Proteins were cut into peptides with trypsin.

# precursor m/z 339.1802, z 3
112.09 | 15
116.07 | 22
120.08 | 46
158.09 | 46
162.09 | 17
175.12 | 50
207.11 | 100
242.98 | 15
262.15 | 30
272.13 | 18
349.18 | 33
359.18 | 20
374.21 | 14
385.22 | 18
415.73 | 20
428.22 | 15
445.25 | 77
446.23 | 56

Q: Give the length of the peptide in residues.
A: 9 residues long.

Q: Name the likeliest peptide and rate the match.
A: NALRDPSSR, near certain

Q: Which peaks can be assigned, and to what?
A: 446.23 = y4; 175.12 = y1; 158.09 = a2; 349.18 = y3; 262.15 = y2; 415.73 = y7++; 359.18 = y6++; 385.22 = internal LRD; 272.13 = internal RD; 428.22 = y4-H2O; 112.09 = immonium R-NH3

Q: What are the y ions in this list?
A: y1, y2, y3, y4, y6 and y7.

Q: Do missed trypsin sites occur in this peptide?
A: Number missed: 1, directly after R4.

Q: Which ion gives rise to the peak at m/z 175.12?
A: At m/z 175.12 the ion is y1, which denotes the last residue (R), charge 1+.